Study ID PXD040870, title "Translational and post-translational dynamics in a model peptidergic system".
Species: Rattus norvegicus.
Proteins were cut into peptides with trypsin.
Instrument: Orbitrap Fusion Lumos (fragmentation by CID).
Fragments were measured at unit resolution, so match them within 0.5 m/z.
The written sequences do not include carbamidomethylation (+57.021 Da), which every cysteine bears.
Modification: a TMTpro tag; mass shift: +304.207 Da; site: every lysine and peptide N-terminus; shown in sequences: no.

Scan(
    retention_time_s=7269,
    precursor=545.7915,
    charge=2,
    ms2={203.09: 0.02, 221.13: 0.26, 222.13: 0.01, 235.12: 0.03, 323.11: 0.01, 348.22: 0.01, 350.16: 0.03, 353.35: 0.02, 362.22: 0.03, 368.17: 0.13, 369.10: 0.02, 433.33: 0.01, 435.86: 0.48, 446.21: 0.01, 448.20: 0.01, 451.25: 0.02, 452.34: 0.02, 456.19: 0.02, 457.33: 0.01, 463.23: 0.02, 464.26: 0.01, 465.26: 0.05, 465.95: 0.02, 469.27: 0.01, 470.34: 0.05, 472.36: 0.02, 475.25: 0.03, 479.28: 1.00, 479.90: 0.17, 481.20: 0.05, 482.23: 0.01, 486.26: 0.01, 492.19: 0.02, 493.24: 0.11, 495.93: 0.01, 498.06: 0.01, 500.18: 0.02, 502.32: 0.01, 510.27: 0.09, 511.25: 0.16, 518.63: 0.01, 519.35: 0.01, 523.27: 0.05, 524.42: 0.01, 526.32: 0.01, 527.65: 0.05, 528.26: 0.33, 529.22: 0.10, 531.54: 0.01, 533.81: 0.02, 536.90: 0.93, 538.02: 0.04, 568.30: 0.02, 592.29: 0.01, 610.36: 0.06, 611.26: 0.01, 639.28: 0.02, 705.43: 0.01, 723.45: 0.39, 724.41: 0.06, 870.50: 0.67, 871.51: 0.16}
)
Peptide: FASLFSD (high)
Modified residues: only the fixed ones | Elemental formula: C45[13C]7H76N8[15N]2O15 | Monoisotopic mass: 1089.5667 Da | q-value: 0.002 | Measured neutral mass: 1089.568 Da | Cleavage: one end was not made by the enzyme
Peak identities:
203.09	y_2-H2O
221.13	y_2
350.16	y_3-H2O
368.17	y_3
369.10	y_3 M+1
452.34	b_1
481.20	y_4
482.23	y_4 M+1
523.27	b_2
524.42	b_2 M+1
536.90	prec-H2O++
568.30	y_5
610.36	b_3
611.26	b_3 M+1
639.28	y_6
723.45	b_4
724.41	b_4 M+1
870.50	b_5
871.51	b_5 M+1